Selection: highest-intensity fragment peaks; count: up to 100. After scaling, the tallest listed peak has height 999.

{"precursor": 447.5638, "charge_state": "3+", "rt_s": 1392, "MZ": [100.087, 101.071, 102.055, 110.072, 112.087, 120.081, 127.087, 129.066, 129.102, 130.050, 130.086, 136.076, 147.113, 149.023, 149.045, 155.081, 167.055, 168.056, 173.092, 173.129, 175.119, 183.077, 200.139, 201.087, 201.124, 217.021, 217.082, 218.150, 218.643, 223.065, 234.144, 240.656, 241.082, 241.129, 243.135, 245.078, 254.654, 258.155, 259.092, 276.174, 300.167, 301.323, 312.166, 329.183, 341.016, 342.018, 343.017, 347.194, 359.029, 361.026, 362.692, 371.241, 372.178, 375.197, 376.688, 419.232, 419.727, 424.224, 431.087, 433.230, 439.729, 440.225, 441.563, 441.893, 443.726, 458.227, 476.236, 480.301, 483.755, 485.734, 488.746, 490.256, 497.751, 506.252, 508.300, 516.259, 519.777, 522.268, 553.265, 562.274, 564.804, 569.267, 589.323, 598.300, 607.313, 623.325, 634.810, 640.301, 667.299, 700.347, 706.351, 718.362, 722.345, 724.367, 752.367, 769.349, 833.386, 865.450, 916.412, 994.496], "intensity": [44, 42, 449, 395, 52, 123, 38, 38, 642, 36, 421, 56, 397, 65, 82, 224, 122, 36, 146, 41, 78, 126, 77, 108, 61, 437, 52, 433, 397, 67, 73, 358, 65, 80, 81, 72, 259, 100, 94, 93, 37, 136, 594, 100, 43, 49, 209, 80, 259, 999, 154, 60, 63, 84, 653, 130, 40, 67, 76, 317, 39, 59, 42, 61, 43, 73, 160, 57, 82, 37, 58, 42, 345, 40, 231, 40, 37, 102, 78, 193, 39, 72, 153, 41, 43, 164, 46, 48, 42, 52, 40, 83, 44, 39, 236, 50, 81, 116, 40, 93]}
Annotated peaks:
y1 +K	147.113
y2 +A	218.150
y3 +E	347.194
y4 +E	476.236
y5 +L	589.323
y6 +E	718.362
y7 +D	833.386
b2 +TR	258.155
b3 +L	371.241
b4 +H	508.300
b4 2+	254.654
b5 +D	623.325
b5 2+	312.166
b6 +E	752.367
b6 2+	376.688
b7 +L	865.450
b7 2+	433.230
b8 +E	994.496
b8 2+	497.751
b9 2+ +E	562.274
y1-H2O	129.102
y1-NH3	130.086
y2-H2O	200.139
y2-NH3	201.124
y3-H2O	329.183
y4-H2O	458.227
y6-H2O	700.347
b2-NH3	241.129
b7-H2O 2+	424.224
b8-H2O 2+	488.746
b9-H2O 2+	553.265
prec-H2O 3+	441.563
prec-NH3 3+	441.893
int(EA-CO)	173.092
int(EA-H2O)	183.077
int(EA)	201.087
int(DE-CO)	217.082
int(EE-H2O)	241.082
int(EL)	243.135
int(DE)	245.078
int(EE)	259.092
int(ELE)	372.178
imm(E)	102.055
imm(H)	110.072
imm(R-NH3)	112.087
Peptide: TRLHDELEEAK
Assignment confidence: confident, 99%
Next best: none in contention
Molecular formula: C56H93N17O21
Theoretical neutral mass: 1339.6732 Da
Intensity explained: 59%
Backbone bonds with an ion: 9 of 10
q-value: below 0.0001

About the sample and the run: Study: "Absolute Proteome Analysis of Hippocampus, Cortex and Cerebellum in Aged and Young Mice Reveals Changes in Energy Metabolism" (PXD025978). The sample is from Mus musculus. Experimental condition: strain: C57BL/10J; extract: SDS lysate, MED FASP LysC and trypsin digest. The enzyme used for digestion was trypsin. Instrument: Q Exactive HF, HCD.